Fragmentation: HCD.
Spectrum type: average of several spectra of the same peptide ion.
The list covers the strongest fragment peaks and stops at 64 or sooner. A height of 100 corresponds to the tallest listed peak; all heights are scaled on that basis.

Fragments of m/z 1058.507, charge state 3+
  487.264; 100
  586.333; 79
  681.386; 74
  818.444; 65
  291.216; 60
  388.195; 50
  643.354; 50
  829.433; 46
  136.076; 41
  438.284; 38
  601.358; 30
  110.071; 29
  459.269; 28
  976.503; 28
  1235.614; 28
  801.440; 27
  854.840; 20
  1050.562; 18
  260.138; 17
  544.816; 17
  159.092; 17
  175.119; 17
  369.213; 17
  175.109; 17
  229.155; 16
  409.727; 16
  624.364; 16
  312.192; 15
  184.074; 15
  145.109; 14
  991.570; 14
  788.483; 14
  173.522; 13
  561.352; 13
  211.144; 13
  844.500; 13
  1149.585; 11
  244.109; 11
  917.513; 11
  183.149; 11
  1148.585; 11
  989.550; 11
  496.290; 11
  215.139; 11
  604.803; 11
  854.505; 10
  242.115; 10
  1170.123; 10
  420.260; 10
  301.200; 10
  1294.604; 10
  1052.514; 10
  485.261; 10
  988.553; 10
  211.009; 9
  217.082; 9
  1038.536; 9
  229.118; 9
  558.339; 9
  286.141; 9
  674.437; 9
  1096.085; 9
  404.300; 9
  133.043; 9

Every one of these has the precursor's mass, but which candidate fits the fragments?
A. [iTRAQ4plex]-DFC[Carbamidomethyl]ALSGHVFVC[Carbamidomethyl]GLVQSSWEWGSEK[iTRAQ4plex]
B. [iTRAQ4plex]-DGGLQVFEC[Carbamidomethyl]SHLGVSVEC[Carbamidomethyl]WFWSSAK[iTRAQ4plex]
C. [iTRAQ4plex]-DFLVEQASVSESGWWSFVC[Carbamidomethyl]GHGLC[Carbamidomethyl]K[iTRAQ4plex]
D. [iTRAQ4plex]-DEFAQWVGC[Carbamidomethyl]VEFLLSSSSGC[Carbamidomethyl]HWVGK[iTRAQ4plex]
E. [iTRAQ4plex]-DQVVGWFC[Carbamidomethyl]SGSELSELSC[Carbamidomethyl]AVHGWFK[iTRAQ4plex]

Option: E; peptide: [iTRAQ4plex]-DQVVGWFC[Carbamidomethyl]SGSELSELSC[Carbamidomethyl]AVHGWFK[iTRAQ4plex]. Matched b and y ions stand at 3 for A, 3 for B, 2 for C, 2 for D and 18 for E.

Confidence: 99%
Fragment annotation: 291.22 -> y1; 438.28 -> y2; 624.36 -> y3; 681.39 -> y4; 818.44 -> y5; 409.73 -> y5++; 917.51 -> y6; 988.55 -> y7; 1148.59 -> y8; 1235.61 -> y9; 1294.60 -> y21++; 260.14 -> b1; 388.20 -> b2; 487.26 -> b3; 586.33 -> b4; 643.35 -> b5; 829.43 -> b6; 976.50 -> b7; 558.34 -> a4; 801.44 -> a6; 1052.51 -> prec-H2O+++; 217.08 -> int SE; 244.11 -> int GW; 110.07 -> imm(H); 133.04 -> imm(C(cam)); 159.09 -> imm(W); 145.11 -> cleaved tag; 989.55 -> y7 13C; 1149.59 -> y8 13C